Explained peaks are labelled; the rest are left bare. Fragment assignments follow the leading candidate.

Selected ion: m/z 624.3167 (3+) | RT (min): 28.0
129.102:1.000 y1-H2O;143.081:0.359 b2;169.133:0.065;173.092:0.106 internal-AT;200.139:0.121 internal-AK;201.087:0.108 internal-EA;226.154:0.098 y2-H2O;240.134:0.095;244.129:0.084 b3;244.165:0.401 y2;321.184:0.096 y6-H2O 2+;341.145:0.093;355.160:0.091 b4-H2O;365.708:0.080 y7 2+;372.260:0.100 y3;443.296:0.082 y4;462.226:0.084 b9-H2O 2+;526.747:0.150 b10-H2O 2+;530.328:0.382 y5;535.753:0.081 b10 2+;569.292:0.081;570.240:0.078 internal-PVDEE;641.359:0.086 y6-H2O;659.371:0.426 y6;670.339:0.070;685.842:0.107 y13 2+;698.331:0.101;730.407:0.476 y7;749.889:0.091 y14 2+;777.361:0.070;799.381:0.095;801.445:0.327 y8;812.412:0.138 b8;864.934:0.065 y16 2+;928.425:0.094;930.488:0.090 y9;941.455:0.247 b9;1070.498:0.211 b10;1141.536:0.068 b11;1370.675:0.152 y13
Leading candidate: AATEKPVDEEAAESAKPK
Probability correct: 0.99
PTMs: none | Share of listed intensity explained: 89% | Bonds covered: 13 of 17 | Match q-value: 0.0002 | Peptide ends: one end was not made by the enzyme | Residues whose order the peaks leave open: P6-D8, P17-K18

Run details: The sample material stems from Marchantia polymorpha. The protease here was trypsin. Recorded with HCD fragmentation (instrument: Orbitrap Exploris 480).